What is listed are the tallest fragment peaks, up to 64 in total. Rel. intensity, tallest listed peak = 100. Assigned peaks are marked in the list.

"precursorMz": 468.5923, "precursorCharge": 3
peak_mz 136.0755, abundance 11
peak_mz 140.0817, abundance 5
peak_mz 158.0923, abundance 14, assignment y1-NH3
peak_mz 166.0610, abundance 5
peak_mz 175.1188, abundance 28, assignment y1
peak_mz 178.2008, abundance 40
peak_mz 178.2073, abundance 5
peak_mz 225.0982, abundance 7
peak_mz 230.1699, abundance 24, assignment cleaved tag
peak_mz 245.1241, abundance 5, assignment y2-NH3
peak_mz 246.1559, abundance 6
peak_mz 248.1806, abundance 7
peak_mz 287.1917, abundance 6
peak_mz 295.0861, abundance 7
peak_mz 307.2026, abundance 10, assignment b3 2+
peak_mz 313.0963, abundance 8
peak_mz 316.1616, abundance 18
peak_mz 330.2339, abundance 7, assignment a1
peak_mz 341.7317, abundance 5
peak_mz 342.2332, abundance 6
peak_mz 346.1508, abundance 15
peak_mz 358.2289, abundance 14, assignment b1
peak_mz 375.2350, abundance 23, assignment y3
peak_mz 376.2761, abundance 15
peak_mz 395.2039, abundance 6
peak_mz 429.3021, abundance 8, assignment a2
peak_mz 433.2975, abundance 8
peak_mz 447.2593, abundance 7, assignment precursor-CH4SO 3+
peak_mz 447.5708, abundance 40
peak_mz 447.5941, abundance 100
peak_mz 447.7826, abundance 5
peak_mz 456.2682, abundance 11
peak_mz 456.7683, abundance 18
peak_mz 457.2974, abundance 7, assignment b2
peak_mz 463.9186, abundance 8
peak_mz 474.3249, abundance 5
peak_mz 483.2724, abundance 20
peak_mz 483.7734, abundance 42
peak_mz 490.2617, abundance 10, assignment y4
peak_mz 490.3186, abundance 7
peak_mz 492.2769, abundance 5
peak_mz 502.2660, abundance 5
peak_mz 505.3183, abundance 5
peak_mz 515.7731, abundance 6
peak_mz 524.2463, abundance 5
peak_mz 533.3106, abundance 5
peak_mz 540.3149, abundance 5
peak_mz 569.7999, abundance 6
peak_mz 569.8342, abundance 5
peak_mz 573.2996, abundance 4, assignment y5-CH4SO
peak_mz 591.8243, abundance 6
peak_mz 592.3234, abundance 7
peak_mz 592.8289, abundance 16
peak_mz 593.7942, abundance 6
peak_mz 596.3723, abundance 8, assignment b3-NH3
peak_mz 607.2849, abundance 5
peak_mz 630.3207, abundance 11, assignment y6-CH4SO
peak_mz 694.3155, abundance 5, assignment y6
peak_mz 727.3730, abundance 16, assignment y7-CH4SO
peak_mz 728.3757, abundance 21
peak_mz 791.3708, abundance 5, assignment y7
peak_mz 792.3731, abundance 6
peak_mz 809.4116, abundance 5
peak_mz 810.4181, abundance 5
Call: [TMT6plex]-QVRPGM[Oxidation]DLSR, very high, 99%
Mods: a TMT 6/10/11-plex tag on the N-terminus and oxidation on M6
Elemental formula: C55[13C]4H103N18[15N]O18S
Explained intensity: 27%
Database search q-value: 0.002
Organism: Mus musculus
Precursor neutral mass: 1402.755 Da
Residues whose order the peaks leave open: G5-M6, L8-S9

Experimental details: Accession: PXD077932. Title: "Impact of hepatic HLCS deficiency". The sample comes from Mus musculus. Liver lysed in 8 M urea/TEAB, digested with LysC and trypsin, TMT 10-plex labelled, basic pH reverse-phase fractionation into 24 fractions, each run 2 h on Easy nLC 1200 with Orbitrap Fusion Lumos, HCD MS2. Sample details: run type: fraction series; material: liver; genotype: Hlcs floxed; time: 24 h fasted; tmt mix: eGFP-injected control and iCre-injected Hlcs liver knockout; fraction: 23. enzyme=trypsin. Setup: Orbitrap Fusion Lumos, HCD.